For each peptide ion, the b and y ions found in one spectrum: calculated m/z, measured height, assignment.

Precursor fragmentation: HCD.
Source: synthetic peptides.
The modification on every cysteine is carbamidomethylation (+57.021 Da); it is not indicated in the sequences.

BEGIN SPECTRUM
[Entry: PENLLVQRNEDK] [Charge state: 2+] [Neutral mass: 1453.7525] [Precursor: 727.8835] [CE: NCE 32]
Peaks
341.15[100] [b(3)]
888.45[91] [y(7)]
1001.54[79] [y(8)]
227.10[61] [b(2)]
454.23[59] [b(4)]
789.38[54] [y(6)]
1228.66[44] [y(10)]
614.84[33] [y(10) 2+]
1114.62[27] [y(9)]
262.14[26] [y(2)]
567.31[25] [b(5)]
661.33[25] [y(5)]
679.36[20] [y(11) 2+]
654.83[19] [b(11) 2+]
147.11[17] [y(1)]
1193.63[17] [b(10)]
1308.65[16] [b(11)]
1357.71[14] [y(11)]
666.38[8] [b(6)]
505.23[6] [y(4)]
950.54[6] [b(8)]
597.32[5] [b(10) 2+]
1064.58[5] [b(9)]
391.18[3] [y(3)]
557.81[3] [y(9) 2+]
501.27[2] [y(8) 2+]
END SPECTRUM

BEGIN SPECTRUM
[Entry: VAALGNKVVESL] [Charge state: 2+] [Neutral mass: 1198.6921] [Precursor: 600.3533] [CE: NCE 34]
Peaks
171.11[100] [b(2)]
242.15[82] [b(3)]
219.13[62] [y(2)]
132.10[37] [y(1)]
753.46[23] [b(8)]
845.47[20] [y(8)]
654.39[13] [b(7)]
852.53[10] [b(9)]
1029.59[9] [y(10)]
958.56[7] [y(9)]
981.57[7] [b(10)]
355.23[5] [b(4)]
348.18[4] [y(3)]
526.30[4] [b(6)]
674.41[4] [y(6)]
788.45[4] [y(7)]
1100.63[4] [y(11)]
377.23[2] [b(8) 2+]
412.26[2] [b(5)]
447.24[1] [y(4)]
1068.60[1] [b(11)]
END SPECTRUM

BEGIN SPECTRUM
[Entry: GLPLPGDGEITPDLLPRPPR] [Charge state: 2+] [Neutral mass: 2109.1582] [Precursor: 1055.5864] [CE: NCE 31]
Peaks
730.91[100] [y(13) 2+]
865.47[35] [y(16) 2+]
848.55[33] [y(7)]
970.53[31] [y(18) 2+]
268.17[22] [b(3)]
369.22[11] [y(3)]
175.12[9] [y(1)]
622.38[9] [y(5)]
1060.63[5] [y(9)]
1147.60[5] [b(12)]
1262.63[5] [b(13)]
1729.92[5] [y(16)]
581.34[4] [y(10) 2+]
637.88[4] [y(11) 2+]
735.46[4] [y(6)]
788.43[4] [y(14) 2+]
836.41[4] [b(9)]
949.50[4] [b(10)]
1161.67[4] [y(10)]
1460.82[4] [y(13)]
171.11[2] [b(2)]
1050.55[2] [b(11)]
END SPECTRUM

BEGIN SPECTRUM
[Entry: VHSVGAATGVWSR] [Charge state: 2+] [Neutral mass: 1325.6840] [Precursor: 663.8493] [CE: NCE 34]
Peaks
1090.56[100] [y(11)]
237.13[88] [b(2)]
904.46[49] [y(9)]
1003.53[34] [y(10)]
324.17[25] [b(3)]
175.12[17] [y(1)]
614.32[17] [y(12) 2+]
776.40[12] [y(7)]
847.44[10] [y(8)]
705.37[7] [y(6)]
604.32[4] [y(5)]
448.23[3] [y(3)]
262.15[2] [y(2)]
276.15[2] [b(6) 2+]
423.24[2] [b(4)]
480.26[2] [b(5)]
622.33[2] [b(7)]
END SPECTRUM

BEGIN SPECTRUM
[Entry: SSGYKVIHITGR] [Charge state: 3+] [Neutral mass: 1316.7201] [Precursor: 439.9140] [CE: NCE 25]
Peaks
572.34[100] [y(10) 2+]
446.27[91] [y(4)]
333.19[66] [y(3)]
436.73[61] [b(8) 2+]
292.17[42] [y(5) 2+]
462.29[39] [y(8) 2+]
175.07[36] [b(2)]
615.85[26] [y(11) 2+]
583.33[25] [y(5)]
735.40[17] [b(7)]
543.82[16] [y(9) 2+]
696.42[15] [y(6)]
398.25[11] [y(7) 2+]
622.32[11] [b(6)]
795.48[9] [y(7)]
872.46[8] [b(8)]
232.14[7] [y(2)]
348.71[6] [y(6) 2+]
493.28[6] [b(9) 2+]
175.12[4] [y(1)]
223.64[4] [y(4) 2+]
232.09[4] [b(3)]
395.16[3] [b(4)]
523.25[2] [b(5)]
923.58[1] [y(8)]
END SPECTRUM